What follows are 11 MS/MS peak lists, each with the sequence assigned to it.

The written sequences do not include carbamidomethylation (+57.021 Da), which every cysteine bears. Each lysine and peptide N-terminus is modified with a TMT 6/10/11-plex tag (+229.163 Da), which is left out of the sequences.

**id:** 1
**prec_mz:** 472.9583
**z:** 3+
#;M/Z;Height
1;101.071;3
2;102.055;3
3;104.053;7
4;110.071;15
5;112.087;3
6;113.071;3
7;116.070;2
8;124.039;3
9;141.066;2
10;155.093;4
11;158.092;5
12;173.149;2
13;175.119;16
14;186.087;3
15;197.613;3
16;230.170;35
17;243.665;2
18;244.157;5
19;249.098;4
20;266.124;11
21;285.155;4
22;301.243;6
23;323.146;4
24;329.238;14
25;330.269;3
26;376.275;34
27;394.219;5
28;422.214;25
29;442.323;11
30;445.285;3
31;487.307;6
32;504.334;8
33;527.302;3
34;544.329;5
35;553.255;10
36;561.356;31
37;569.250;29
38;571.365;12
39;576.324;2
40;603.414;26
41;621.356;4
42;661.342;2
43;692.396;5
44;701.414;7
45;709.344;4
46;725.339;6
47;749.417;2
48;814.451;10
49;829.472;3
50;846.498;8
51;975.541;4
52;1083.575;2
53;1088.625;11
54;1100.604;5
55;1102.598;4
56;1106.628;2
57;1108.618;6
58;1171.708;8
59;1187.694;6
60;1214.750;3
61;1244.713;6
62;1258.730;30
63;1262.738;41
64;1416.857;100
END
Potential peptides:
1. VLEQDKAR, secure
Molecular formula: C56[13C]8H111N15[15N]2O18; Organism: Homo sapiens
Peak annotations: parent 1416.857, tag ion 230.170, y3 603.414, y1 175.119, b1 329.238, b3 571.365, y7 1088.625, b2 442.323, b5 814.451, b6 1171.708, y5 846.498, y4-NH3 701.414, a1 301.243, y1-NH3 158.092, DKA internal 544.329, y6 975.541, imm. R-NH3 112.087, imm. Q 101.071, y5-NH3 829.472, imm. E 102.055

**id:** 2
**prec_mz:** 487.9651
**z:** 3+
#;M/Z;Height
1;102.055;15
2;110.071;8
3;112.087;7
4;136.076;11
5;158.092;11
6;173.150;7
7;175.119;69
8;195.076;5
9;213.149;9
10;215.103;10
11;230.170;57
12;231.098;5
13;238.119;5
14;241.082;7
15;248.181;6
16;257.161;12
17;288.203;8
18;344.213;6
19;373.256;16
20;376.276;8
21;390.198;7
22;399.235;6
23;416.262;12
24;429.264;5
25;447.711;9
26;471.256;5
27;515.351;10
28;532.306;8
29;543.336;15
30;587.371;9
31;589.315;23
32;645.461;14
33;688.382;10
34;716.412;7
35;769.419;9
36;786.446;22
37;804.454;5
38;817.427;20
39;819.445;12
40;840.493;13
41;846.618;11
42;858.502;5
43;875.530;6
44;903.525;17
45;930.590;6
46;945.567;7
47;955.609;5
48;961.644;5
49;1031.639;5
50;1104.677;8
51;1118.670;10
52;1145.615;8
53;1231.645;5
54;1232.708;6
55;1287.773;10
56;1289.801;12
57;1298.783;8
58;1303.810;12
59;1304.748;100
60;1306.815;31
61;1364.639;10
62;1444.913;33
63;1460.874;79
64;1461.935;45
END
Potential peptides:
1. NSTGVEIKR, secure
Molecular formula: C57[13C]8H114N16[15N]2O19; Organism: Homo sapiens
Peak annotations: y1 175.119, tag ion 230.170, b4 589.315, b6 817.427, imm. E 102.055, y3 645.461, y1-NH3 158.092, y8 1118.670, b5 688.382, b8 1287.773, y2-NH3 515.351, imm. R-NH3 112.087, b1 344.213, y6 930.590, y7 1031.639

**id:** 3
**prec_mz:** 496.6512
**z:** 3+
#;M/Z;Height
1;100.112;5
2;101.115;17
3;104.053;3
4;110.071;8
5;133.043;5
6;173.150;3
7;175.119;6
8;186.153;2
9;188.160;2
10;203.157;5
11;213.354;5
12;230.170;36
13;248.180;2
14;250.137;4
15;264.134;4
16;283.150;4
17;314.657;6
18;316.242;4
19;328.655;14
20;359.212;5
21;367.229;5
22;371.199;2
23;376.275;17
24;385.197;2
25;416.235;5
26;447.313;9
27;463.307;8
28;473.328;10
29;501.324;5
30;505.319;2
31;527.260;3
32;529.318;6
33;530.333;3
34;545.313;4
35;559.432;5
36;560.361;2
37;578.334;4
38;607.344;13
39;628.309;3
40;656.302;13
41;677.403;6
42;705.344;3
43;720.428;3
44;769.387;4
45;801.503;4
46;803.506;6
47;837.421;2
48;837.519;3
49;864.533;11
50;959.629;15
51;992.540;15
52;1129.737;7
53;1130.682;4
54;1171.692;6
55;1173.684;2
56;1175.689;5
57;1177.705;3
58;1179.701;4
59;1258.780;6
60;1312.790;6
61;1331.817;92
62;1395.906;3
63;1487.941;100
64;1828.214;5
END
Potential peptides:
1. EGLPKEK, probable
Molecular formula: C59[13C]12H121N12[15N]3O18; Organism: Homo sapiens
Peak annotations: parent 1487.941, tag ion 230.170, y1 376.275, y4 959.629, y6 1129.737, b3 529.318, b1 359.212, a3 501.324, b2 416.235, y2 505.319

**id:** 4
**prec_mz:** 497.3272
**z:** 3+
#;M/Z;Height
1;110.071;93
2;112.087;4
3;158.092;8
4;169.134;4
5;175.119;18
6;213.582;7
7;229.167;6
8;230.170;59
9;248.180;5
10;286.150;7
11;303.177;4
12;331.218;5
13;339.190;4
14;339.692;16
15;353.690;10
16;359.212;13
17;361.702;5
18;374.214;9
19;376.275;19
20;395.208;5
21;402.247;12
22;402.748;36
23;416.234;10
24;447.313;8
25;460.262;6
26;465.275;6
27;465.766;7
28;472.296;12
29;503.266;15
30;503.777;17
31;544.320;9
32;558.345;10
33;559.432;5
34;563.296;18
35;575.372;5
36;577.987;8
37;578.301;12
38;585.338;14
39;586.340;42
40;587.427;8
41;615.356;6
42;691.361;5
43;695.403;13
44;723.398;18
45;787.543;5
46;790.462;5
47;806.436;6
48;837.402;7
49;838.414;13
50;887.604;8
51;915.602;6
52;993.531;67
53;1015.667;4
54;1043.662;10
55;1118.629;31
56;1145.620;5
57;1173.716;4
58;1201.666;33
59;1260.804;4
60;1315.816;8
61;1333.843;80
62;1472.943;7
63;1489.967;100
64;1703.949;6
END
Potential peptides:
1. KLSQQAK, probable
Molecular formula: C58[13C]12H123N14[15N]3O17; Organism: Homo sapiens
Peak annotations: parent 1489.967, tag ion 230.170, y1 376.275, b5 1043.662, y3-NH3 558.345, y2 447.313, b1 587.427, a4 887.604, b4 915.602, b3 787.543, a1 559.432, y3 575.372, y5 790.462, a5 1015.667

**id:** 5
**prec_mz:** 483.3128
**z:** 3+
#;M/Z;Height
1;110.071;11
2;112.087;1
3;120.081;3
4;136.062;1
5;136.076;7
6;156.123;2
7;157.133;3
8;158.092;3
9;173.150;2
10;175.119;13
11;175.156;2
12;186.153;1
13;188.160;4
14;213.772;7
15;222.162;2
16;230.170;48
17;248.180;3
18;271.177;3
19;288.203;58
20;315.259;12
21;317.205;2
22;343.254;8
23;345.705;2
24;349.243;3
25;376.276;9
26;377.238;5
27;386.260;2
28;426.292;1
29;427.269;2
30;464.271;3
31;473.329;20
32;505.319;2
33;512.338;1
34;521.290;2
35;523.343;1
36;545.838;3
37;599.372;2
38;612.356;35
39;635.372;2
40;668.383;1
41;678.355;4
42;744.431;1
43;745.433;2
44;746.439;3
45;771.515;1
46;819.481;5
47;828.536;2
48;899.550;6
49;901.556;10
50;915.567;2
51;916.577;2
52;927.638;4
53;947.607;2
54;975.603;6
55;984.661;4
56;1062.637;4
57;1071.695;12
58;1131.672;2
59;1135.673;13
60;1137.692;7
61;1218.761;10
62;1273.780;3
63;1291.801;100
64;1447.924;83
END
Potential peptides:
1. FSGPKPK, probable
Molecular formula: C60[13C]12H117N12[15N]3O15
Peak annotations: parent 1447.924, tag ion 230.170, y2 473.329, y6 1071.695, y1 376.276, b5 975.603, b1 377.238, y5 984.661, y4 927.638, a1 349.243, imm. F 120.081, b2 464.271, a5 947.607, b3 521.290

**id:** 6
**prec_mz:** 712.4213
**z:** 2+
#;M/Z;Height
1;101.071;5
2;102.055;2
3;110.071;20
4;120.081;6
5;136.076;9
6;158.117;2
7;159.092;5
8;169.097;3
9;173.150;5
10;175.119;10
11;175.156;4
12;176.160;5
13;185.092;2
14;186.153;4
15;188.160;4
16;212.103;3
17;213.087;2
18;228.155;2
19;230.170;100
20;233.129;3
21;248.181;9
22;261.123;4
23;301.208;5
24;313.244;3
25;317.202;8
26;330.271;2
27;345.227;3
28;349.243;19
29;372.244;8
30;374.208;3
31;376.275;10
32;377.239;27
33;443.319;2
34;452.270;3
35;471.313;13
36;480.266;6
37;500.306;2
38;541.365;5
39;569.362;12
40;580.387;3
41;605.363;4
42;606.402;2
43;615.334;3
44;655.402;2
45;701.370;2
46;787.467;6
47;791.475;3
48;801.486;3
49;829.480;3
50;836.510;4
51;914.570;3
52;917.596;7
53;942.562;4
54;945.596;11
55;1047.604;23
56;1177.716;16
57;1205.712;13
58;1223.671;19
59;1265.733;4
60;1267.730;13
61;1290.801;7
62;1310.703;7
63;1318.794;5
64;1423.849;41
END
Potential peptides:
1. FPNKPYLS, probable
Molecular formula: C63[13C]8H108N12[15N]2O16; Organism: Homo sapiens
Peak annotations: tag ion 230.170, b1 377.239, y7 1047.604, a1 349.243, a6 1177.716, b6 1205.712, PNK internal 569.362, b4 945.596, imm. Y 136.076, a7 1290.801, a4 917.596, imm. F 120.081, b7 1318.794, y5 836.510, PNKPYL internal 942.562, PNKPY internal 829.480, PYL internal 374.208

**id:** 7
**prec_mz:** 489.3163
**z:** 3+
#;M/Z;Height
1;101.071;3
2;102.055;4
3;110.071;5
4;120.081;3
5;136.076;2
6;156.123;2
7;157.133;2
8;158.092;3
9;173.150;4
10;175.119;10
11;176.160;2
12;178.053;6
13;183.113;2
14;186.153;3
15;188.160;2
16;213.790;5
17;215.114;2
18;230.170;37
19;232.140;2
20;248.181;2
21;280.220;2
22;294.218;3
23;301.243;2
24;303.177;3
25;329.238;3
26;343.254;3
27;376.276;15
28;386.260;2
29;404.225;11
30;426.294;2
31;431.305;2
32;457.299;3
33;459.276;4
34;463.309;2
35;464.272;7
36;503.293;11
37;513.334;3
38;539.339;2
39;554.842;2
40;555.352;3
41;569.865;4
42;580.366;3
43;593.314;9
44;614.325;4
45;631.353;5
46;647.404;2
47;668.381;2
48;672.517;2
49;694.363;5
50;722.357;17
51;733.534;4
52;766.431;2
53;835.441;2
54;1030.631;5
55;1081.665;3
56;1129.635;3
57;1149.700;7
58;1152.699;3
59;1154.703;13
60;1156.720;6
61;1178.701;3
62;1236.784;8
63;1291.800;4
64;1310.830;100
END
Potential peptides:
1. KLGEGFK, probable
Molecular formula: C60[13C]12H119N12[15N]3O16; Organism: Homo sapiens
Peak annotations: tag ion 230.170, y1 376.276, imm. E 102.055, imm. F 120.081, y3 580.366, b1^2 294.218, a2 672.517, y5 766.431

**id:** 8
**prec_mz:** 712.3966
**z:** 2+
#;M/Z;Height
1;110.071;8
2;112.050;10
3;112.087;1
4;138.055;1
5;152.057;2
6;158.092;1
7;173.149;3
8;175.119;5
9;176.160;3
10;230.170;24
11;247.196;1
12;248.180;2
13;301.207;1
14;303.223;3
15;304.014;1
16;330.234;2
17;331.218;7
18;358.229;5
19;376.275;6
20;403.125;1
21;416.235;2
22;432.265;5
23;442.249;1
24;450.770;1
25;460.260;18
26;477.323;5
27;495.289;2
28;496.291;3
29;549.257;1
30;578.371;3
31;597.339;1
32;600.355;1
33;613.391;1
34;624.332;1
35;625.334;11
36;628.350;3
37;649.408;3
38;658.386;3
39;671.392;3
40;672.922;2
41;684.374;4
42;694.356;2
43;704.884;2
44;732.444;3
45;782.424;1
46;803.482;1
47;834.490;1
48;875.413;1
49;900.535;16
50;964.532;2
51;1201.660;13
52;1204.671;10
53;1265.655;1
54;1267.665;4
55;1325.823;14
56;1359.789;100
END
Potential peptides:
1. TEPAM[Oxidation]ATTK, secure
Molecular formula: C55[13C]8H108N12[15N]2O20S; Organism: Homo sapiens
Peak annotations: tag ion 230.170, b2 460.260, y7-CH4SO 900.535, b1 331.218, y1 376.275, a2 432.265, y2 477.323, y3 578.371, y4 649.408, y5-CH4SO 732.444, a1 303.223, b4 628.350, y7 964.532, b6-CH4SO 782.424, b2-H2O 442.249, a4 600.355, y6-CH4SO 803.482

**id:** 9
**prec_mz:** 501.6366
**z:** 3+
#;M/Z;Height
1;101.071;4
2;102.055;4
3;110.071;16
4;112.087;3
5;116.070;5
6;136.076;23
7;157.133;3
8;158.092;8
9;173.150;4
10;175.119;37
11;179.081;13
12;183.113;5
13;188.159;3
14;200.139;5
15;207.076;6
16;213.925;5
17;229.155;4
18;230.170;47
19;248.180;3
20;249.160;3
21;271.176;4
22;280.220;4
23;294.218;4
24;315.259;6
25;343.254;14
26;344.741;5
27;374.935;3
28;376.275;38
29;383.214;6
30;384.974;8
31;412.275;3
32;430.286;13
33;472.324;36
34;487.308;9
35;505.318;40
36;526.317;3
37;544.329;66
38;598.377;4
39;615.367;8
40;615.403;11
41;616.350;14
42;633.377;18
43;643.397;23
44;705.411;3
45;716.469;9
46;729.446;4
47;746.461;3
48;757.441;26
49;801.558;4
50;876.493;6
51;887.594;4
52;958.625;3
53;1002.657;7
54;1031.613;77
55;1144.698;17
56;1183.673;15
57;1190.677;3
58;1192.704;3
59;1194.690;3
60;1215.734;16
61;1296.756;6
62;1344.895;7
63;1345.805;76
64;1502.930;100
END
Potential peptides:
1. LSNVNLQEK, secure
Molecular formula: C60[13C]8H117N15[15N]2O20; Organism: Homo sapiens
Peak annotations: b3 544.329, tag ion 230.170, y2 505.318, y1 376.275, b5 757.441, b4 643.397, y3 633.377, y3-NH3 616.350, b1 343.254, b2 430.286, a4 615.403, y2-H2O 487.308, y3-H2O 615.367, a1 315.259, imm. Q 101.071, a5 729.446, imm. E 102.055, y4 746.461, b3-H2O 526.317, b2-H2O 412.275

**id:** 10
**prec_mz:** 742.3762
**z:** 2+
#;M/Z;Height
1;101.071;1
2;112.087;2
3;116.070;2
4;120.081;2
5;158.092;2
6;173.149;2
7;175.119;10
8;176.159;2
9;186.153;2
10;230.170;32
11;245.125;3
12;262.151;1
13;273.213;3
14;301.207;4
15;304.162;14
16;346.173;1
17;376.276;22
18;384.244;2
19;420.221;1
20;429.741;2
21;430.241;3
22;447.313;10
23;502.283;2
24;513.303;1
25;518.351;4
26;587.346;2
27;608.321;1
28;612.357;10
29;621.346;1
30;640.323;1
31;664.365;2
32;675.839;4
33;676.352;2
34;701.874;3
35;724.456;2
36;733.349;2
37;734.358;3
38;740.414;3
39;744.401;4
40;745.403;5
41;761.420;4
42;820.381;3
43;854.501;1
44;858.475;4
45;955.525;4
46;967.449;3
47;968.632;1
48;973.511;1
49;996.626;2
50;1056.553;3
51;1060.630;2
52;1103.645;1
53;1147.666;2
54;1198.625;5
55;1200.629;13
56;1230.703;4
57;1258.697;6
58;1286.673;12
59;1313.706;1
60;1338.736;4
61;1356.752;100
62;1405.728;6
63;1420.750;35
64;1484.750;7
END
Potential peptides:
1. AM[Oxidation]LDQLM[Oxidation]GTSR, probable
Molecular formula: C57[13C]4H107N16[15N]O21S2; Organism: Homo sapiens
Peak annotations: tag ion 230.170, y1 175.119, b4-CH4SO 612.357, b1 301.207, y7-CH4SO 744.401, a1 273.213, b5-CH4SO 740.414, y2-NH3 245.125, y1-NH3 158.092, b4 676.352, b2-CH4SO 384.244, imm. R-NH3 112.087, imm. Q 101.071, y4 420.221, y2 262.151, y3-NH3 346.173

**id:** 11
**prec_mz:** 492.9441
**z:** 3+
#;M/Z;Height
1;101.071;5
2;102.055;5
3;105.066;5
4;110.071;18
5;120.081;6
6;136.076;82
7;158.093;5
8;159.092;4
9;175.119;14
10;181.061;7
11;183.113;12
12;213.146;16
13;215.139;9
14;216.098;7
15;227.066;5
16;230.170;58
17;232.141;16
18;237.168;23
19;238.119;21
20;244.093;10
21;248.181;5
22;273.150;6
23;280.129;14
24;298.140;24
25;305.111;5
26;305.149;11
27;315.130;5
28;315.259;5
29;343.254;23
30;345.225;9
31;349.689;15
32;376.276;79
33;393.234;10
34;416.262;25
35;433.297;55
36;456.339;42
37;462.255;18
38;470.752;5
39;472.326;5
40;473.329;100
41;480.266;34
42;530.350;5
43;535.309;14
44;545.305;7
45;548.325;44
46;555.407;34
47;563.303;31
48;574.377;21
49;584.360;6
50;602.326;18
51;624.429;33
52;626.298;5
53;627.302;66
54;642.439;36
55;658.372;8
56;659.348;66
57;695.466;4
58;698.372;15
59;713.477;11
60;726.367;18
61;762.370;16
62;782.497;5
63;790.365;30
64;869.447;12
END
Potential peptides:
1. YSM[Oxidation]YLTPK, secure
Molecular formula: C63[13C]8H111N11[15N]2O18S; Organism: Homo sapiens
Peak annotations: y2 473.329, imm. Y 136.076, y1 376.276, b3 627.302, tag ion 230.170, b2 480.266, b3-CH4SO 563.303, b4 790.365, y2^2 237.168, y3 574.377, b2-H2O 462.255, b4-CH4SO 726.367, a4 762.370, b1 393.234

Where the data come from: Sample species: Homo sapiens. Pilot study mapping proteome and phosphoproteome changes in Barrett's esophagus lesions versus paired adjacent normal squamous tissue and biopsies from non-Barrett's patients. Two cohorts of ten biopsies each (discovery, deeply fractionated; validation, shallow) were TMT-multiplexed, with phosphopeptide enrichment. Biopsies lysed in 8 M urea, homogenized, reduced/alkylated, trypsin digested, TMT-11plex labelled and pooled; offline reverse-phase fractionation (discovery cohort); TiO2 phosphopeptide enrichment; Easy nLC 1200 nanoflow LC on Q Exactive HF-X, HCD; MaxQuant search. Peptides were generated by digestion with trypsin. Acquisition instrument: Q Exactive HF-X. Fragments with a clear isotope pattern were recalculated as singly charged ions.